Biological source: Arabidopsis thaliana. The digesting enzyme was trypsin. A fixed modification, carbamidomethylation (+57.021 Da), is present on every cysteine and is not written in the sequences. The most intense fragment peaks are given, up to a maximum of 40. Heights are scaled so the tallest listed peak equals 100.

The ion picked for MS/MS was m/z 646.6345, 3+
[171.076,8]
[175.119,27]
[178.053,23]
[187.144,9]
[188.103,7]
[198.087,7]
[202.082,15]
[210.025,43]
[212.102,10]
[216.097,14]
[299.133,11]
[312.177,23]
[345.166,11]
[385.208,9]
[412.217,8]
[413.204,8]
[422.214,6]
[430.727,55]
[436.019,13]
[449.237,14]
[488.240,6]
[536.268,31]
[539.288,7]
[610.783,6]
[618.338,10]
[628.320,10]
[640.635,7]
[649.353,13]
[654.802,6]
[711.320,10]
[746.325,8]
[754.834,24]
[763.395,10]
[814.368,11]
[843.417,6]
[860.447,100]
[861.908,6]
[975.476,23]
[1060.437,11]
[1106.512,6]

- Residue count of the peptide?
  The peptide has 17 residues.

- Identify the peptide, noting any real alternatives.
  1. QSTLSNSNMDPNLSHHR (99%)

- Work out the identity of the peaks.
  175.119 -> y1 | 188.103 -> a2 | 198.087 -> b2-H2O | 202.082 -> internal SN | 212.102 -> internal PN | 216.097 -> b2 | 299.133 -> b3-H2O | 312.177 -> y2 | 412.217 -> b4-H2O | 413.204 -> b4-NH3 | 422.214 -> y7-NH3^2+ | 430.727 -> y7^2+ | 449.237 -> y3 | 488.240 -> y8^2+ | 536.268 -> y4 | 610.783 -> y10^2+ | 640.635 -> precursor-H2O^3+ | 649.353 -> y5 | 711.320 -> y12^2+ | 746.325 -> y13-NH3^2+ | 754.834 -> y13^2+ | 763.395 -> y6 | 814.368 -> b8-H2O | 843.417 -> y7-NH3 | 860.447 -> y7 | 861.908 -> y15^2+ | 975.476 -> y8 | 1060.437 -> b10-H2O | 1106.512 -> y9

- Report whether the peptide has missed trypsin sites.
  No site was missed.

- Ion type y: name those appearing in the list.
  y1, y2, y3, y4, y5, y6, y7, y8, y9, y10, y12, y13 and y15.